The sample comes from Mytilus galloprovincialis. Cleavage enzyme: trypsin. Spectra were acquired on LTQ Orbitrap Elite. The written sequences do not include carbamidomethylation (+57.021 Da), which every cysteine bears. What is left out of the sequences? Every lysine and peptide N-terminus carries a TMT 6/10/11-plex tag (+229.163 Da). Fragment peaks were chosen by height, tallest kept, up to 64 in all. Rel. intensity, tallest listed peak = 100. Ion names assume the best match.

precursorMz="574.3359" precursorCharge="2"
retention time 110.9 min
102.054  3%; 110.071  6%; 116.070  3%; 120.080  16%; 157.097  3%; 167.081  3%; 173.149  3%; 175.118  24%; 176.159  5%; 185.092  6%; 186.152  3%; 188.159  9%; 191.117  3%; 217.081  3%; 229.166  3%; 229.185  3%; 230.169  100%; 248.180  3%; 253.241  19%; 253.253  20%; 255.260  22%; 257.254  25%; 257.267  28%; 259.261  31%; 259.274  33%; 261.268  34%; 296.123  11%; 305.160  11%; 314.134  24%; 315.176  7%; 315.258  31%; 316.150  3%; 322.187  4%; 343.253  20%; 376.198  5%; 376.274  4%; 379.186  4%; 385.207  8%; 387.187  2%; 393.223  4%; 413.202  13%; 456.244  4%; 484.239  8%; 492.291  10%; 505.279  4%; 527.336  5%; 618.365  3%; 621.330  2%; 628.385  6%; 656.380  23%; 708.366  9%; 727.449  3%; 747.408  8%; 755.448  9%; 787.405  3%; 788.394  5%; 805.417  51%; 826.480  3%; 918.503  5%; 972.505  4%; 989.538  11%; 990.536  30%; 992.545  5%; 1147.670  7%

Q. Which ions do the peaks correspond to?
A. 175.118 y1+ +R, 322.187 y2+ +F, 393.223 y3+ +A, 492.291 y4+ +V, 621.330 y5+ +E, 708.366 y6+ +S, 805.417 y7+ +P, 343.253 b1+ +I, 527.336 b3+ +PS, 656.380 b4+ +E, 755.448 b5+ +V, 826.480 b6+ +A, 305.160 y2-NH3+, 376.198 y3-NH3+, 787.405 y7-H2O+, 788.394 y7-NH3+, 315.258 a1+, 628.385 a4+, 727.449 a5+, 1147.670 precursor+, 296.123 int. PSE-H2O, 314.134 int. PSE, 316.150 int. SEV, 387.187 int. SEVA, 413.202 int. PSEV, 484.239 int. PSEVA, 102.054 E immonium, 120.080 F immonium, 230.169 intact tag

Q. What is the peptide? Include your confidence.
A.
1. IPSEVAFR (confidence 99%)